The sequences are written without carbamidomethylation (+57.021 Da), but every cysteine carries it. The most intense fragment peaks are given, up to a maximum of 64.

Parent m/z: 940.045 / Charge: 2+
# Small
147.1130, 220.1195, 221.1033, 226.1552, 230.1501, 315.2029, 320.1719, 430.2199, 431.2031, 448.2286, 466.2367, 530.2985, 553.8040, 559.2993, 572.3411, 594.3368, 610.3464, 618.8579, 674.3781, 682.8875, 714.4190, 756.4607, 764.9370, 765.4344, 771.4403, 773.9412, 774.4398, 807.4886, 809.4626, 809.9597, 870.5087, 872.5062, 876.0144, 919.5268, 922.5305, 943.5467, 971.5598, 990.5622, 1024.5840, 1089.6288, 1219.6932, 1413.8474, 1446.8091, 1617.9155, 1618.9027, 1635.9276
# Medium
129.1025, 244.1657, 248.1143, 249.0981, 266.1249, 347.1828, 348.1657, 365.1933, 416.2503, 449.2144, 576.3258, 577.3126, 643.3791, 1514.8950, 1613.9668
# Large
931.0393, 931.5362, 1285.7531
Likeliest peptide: QHVTKPVVAYIAGVTAPK
Confidence in the match: very strong, 99%
Modifications: none | Elemental formula: C87H143N23O23 | Calculated mass: 1878.0727 Da | Bond coverage: 16 of 17 | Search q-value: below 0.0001 | From protein: Succinate--CoA ligase [ADP-forming] subunit alpha (sucD, A0A6L9JF05) | Position in protein: 224-241 | Species: Photorhabdus laumondii | Neutral mass: 1878.075 Da | Order not fixed by the main ion series: P6-V7
Explained peaks:
mz,ion
147.1130,y1 +K
244.1657,y2 +P
315.2029,y3 +A
416.2503,y4 +T
572.3411,y6 +GV
643.3791,y7 +A
756.4607,y8 +I
919.5268,y9 +Y
990.5622,y10 +A
1089.6288,y11 +V
1285.7531,y13 +PV
1413.8474,y14 +K
1514.8950,y15 +T
1613.9668,y16 +V
807.4886,y16^2
876.0144,y17^2 +H
266.1249,b2 +QH
365.1933,b3 +V
466.2367,b4 +T
594.3368,b5 +K
618.8579,b11^2
682.8875,b13^2 +AG
1635.9276,b16 +VTA
129.1025,y1-18
226.1552,y2-18
248.1143,b2-18
249.0981,b2-17
347.1828,b3-18
348.1657,b3-17
448.2286,b4-18
449.2144,b4-17
576.3258,b5-18
577.3126,b5-17
872.5062,b8-17
553.8040,b10-17^2
1219.6932,b11-17
610.3464,b11-17^2
1446.8091,b14-17
773.9412,b15-18^2
774.4398,b15-17^2
1617.9155,b16-18
1618.9027,b16-17
809.4626,b16-18^2
809.9597,b16-17^2
931.0393,p-18^2
931.5362,p-17^2
230.1501,internal TK
530.2985,internal PVVAY

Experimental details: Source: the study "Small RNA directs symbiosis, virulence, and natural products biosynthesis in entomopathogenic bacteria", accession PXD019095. The biological material was derived from Photorhabdus laumondii. Cell pellets lysed in deoxycholate buffer, reduced with TCEP, alkylated with chloroacetamide, trypsin digested, desalted on C18 spin columns; nanoLC C18 30 min gradient on Q Exactive Plus, label-free quantification. The proteins were cleaved with trypsin.